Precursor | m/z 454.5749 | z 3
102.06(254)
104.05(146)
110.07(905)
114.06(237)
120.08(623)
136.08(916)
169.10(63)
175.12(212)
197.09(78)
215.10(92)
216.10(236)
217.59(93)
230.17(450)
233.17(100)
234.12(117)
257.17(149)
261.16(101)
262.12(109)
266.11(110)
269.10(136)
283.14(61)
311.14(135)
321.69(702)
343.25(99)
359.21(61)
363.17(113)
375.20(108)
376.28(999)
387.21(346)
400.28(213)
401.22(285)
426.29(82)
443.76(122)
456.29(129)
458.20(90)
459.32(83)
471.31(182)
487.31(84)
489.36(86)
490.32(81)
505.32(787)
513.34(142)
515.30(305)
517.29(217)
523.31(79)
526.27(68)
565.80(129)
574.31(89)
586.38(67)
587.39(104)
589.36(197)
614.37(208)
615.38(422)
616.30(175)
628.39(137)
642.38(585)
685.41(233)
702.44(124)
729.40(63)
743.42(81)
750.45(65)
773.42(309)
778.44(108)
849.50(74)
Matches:
1) (+42.01)-ATNFLMHEK(+229.16) | 99%
Mods: acetylation on the N-terminus and a TMT 6/10/11-plex tag on K9 | Elemental formula: C58[13C]4H97N14[15N]O17S | Mass error: +1.2 ppm | Explained intensity: 59% | Bond coverage: 8 of 8 | Neutral mass: 1360.703 Da | Order not shown by the fragments: none
Annotated peaks: imm. E 102.06 | imm. M 104.05 | imm. H 110.07 | b(1) 114.06 | imm. F 120.08 | b(2)-H2O 197.09 | b(2) 215.10 | int(TN) 216.10 | tag ion 230.17 | int(FL-CO) 233.17 | int(NF-CO) 234.12 | int(FL) 261.16 | int(NF) 262.12 | b(3)-H2O 311.14 | y(3)^2+ 321.69 | int(TNF) 363.17 | int(NFL) 375.20 | y(1) 376.28 | y(4)^2+ 387.21 | y(5)^2+ 443.76 | b(4)-H2O 458.20 | y(2)-H2O 487.31 | y(2) 505.32 | y(6)^2+ 517.29 | y(7)-NH3^2+ 565.80 | y(7)^2+ 574.31 | y(3) 642.38 | y(4) 773.42

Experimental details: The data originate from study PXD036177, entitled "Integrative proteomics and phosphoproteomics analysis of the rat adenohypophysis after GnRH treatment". Sample species: Rattus norvegicus. Recorded for this sample: material: adenohypophysis; multiplexed conditions: negative control and GnRH (gonadorelin) treated. Proteins were proteolysed with trypsin. Run on Q Exactive HF, fragmented with HCD.